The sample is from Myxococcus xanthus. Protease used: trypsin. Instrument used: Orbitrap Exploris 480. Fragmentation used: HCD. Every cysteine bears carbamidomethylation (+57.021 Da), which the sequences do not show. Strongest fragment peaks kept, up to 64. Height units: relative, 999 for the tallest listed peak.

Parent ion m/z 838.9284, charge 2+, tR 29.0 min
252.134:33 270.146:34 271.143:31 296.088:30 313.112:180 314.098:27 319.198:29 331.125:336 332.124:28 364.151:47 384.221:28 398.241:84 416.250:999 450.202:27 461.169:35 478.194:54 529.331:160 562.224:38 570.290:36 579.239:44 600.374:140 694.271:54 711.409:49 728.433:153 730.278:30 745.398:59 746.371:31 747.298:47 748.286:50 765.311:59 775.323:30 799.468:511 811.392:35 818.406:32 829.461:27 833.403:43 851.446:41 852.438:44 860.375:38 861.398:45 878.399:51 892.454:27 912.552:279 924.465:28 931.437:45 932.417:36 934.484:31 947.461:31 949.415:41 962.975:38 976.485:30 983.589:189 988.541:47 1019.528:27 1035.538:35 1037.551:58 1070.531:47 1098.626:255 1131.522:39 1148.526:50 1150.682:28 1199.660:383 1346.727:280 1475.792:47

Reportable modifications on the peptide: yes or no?
No, none.

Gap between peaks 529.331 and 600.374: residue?
The interval measures 71.043 and matches alanine (A), residue mass 71.037.

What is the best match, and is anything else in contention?
NSEFTDALAQALPTAK
Estimated confidence: 99%

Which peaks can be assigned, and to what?
m/z 252.134: PTA-H2O internal
m/z 270.146: PTA internal
m/z 271.143: AQA internal
m/z 313.112: b3-H2O
m/z 314.098: b3-NH3
m/z 319.198: y3
m/z 331.125: b3
m/z 364.151: SEF internal
m/z 398.241: y4-H2O
m/z 416.250: y4
m/z 450.202: a4
m/z 461.169: b4-NH3
m/z 478.194: b4
m/z 529.331: y5
m/z 562.224: b5-NH3
m/z 579.239: b5
m/z 600.374: y6
m/z 694.271: b6
m/z 711.409: y7-NH3
m/z 728.433: y7
m/z 747.298: b7-H2O
m/z 748.286: b7-NH3
m/z 765.311: b7
m/z 799.468: y8
m/z 860.375: b8-H2O
m/z 878.399: b8
m/z 912.552: y9
m/z 932.417: b9-NH3
m/z 949.415: b9
m/z 983.589: y10
m/z 1098.626: y11
m/z 1148.526: b11
m/z 1199.660: y12
m/z 1346.727: y13
m/z 1475.792: y14

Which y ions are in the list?
y3, y4, y5, y6, y7, y8, y9, y10, y11, y12, y13 and y14.